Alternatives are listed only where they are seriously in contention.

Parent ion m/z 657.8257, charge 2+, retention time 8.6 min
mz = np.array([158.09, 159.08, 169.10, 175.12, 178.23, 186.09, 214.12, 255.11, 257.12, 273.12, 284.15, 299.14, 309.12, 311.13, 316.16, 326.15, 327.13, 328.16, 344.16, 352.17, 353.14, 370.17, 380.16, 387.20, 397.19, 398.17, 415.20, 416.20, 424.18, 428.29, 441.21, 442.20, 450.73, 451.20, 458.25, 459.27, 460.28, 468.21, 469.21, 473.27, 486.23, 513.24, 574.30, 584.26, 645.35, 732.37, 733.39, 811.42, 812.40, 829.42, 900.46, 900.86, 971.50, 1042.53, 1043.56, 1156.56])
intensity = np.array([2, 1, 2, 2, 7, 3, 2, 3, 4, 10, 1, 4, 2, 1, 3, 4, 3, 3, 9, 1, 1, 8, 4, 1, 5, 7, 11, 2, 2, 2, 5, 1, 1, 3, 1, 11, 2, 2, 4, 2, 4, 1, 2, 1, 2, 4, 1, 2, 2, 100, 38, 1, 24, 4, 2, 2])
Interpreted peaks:
y6: 732.37
y7 +P: 829.42
y8 +A: 900.46
y8^2+: 450.73
y9 +A: 971.50
y10 +A: 1042.53
y12 +GG: 1156.56
b2 +SA: 159.08
b4 +GG: 273.12
b5 +A: 344.16
b6 +A: 415.20
b7 +A: 486.23
y7-18: 811.42
y7-17: 812.40
b4-18: 255.11
b5-18: 326.15
b6-18: 397.19
b7-18: 468.21
a5: 316.16
a6: 387.20
internal AP: 169.10
internal AGG: 186.09
internal AGGA: 257.12
First choice: SAGGAAAPVPRM[+15.9949]DV
Confidence in the match: tentative
Close rivals: SAGGAAAVPPRM[+15.9949]DV, speculative
The order of two neighbouring residues is in doubt.
Neutral mass: 1313.637 Da

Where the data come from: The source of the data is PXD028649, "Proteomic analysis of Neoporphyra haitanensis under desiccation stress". The sample comes from Pyropia haitanensis. Recorded for this sample: material: thalli; treatment: hydrated (control). Protease for the digest: trypsin. Precursors were fragmented using HCD; instrument: Orbitrap Fusion Lumos.